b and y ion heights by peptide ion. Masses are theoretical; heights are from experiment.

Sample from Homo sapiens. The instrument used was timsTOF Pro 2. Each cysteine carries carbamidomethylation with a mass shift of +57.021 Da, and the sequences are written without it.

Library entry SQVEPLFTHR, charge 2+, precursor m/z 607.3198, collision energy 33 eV
pk 216.098 114 [b2]
pk 312.178 75 [y2]
pk 315.166 152 [b3]
pk 413.226 79 [y3]
pk 444.209 118 [b4]
pk 560.294 207 [y4]
pk 673.378 118 [y5]
pk 770.431 1000 [y6]
pk 899.473 118 [y7]
pk 998.542 47 [y8]

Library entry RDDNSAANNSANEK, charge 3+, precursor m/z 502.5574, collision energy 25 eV
pk 251.106 532 [b4^2]
pk 276.155 785 [y2]
pk 294.622 987 [b5^2]
pk 330.141 633 [b6^2]
pk 387.162 671 [b3]
pk 390.198 342 [y3]
pk 424.199 646 [y8^2]
pk 461.235 924 [y4]
pk 501.205 570 [b4]
pk 523.218 759 [b10^2]
pk 548.267 329 [y5]
pk 560.255 152 [y11^2]
pk 588.237 937 [b5]
pk 659.274 1000 [b6]
pk 662.310 468 [y6]
pk 730.311 607 [b7]
pk 776.353 607 [y7]
pk 844.354 620 [b8]
pk 847.390 304 [y8]
pk 918.428 367 [y9]
pk 958.397 279 [b9]

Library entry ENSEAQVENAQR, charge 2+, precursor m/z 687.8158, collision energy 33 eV
pk 331.125 789 [b3]
pk 531.205 731 [b5]
pk 617.300 539 [y5]
pk 659.263 212 [b6]
pk 716.369 1000 [y6]
pk 758.332 461 [b7]
pk 844.427 923 [y7]
pk 915.464 904 [y8]
pk 1044.507 519 [y9]

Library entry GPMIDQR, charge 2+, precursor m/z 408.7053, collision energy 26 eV
pk 286.122 67 [b3]
pk 303.178 523 [y2]
pk 399.206 101 [b4]
pk 418.204 303 [y3]
pk 514.233 26 [b5]
pk 531.289 710 [y4]
pk 662.329 1000 [y5]
pk 759.382 26 [y6]

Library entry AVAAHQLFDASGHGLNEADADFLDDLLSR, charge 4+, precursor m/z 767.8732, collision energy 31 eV
pk 375.235 1000 [y3]
pk 416.232 494 [y7^2]
pk 450.246 417 [b5]
pk 477.246 539 [b9^2]
pk 488.319 527 [y4]
pk 489.766 494 [y8^2]
pk 512.764 824 [b10^2]
pk 578.305 264 [b6]
pk 603.346 428 [y5]
pk 691.389 242 [b7]
pk 718.373 791 [y6]
pk 738.373 483 [b15^2]
pk 795.395 286 [b16^2]
pk 831.457 472 [y7]
pk 895.434 527 [b18^2]
pk 952.948 461 [b19^2]
pk 953.484 154 [b9]
pk 978.525 297 [y8]
pk 979.466 286 [y18^2]
pk 988.466 472 [b20^2]
pk 1024.521 297 [b10]
pk 1045.980 110 [b21^2]
pk 1119.514 231 [b22^2]

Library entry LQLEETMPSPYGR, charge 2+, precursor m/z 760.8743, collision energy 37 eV
pk 242.150 312 [b2]
pk 355.234 354 [b3]
pk 484.277 156 [b4]
pk 492.257 278 [y4]
pk 579.289 38 [y5]
pk 613.319 46 [b5]
pk 676.341 1000 [y6]
pk 714.367 125 [b6]
pk 807.382 251 [y7]
pk 845.407 289 [b7]
pk 908.429 182 [y8]
pk 1037.472 91 [y9]
pk 1166.515 392 [y10]
pk 1279.599 46 [y11]
pk 1407.657 148 [y12]

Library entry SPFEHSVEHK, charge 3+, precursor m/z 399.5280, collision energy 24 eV
pk 284.172 731 [y2]
pk 300.161 702 [y5^2]
pk 368.690 761 [y6^2]
pk 413.214 433 [y3]
pk 433.212 746 [y7^2]
pk 506.746 1000 [y8^2]
pk 512.283 507 [y4]
pk 555.272 582 [y9^2]
pk 599.315 373 [y5]
pk 685.294 552 [b6]
pk 736.374 403 [y6]
pk 913.405 164 [b8]

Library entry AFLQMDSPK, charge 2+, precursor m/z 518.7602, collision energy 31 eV
pk 219.113 317 [b2]
pk 244.166 540 [y2]
pk 331.198 460 [y3]
pk 332.197 727 [b3]
pk 446.225 475 [y4]
pk 577.265 425 [y5]
pk 591.296 180 [b5]
pk 705.324 1000 [y6]
pk 706.323 230 [b6]
pk 818.408 360 [y7]
pk 965.476 158 [y8]

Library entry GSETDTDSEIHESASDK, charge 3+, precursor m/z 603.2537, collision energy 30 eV
pk 274.103 299 [b3]
pk 349.172 386 [y3]
pk 375.151 346 [b4]
pk 387.175 402 [y7^2]
pk 420.209 323 [y4]
pk 443.717 433 [y8^2]
pk 507.241 402 [y5]
pk 508.238 504 [y9^2]
pk 551.754 465 [y10^2]
pk 609.268 386 [y11^2]
pk 636.284 504 [y6]
pk 659.792 339 [y12^2]
pk 706.253 386 [b7]
pk 717.305 662 [y13^2]
pk 767.829 299 [y14^2]
pk 773.342 1000 [y7]
pk 832.350 315 [y15^2]
pk 886.427 315 [y8]

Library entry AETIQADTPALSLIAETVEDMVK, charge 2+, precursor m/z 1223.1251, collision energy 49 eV
pk 302.135 1000 [b3]
pk 377.222 944 [y3]
pk 415.219 844 [b4]
pk 492.249 122 [y4]
pk 543.277 933 [b5]
pk 614.314 755 [b6]
pk 621.291 800 [y5]
pk 720.360 144 [y6]
pk 729.341 733 [b7]
pk 821.407 256 [y7]
pk 830.389 967 [b8]
pk 927.442 111 [b9]
pk 950.450 267 [y8]
pk 998.479 289 [b10]
pk 1021.487 311 [y9]
pk 1111.563 355 [b11]
pk 1134.571 244 [y10]
pk 1198.595 267 [b12]
pk 1334.687 355 [y12]
pk 1518.808 389 [y14]
pk 1615.861 122 [y15]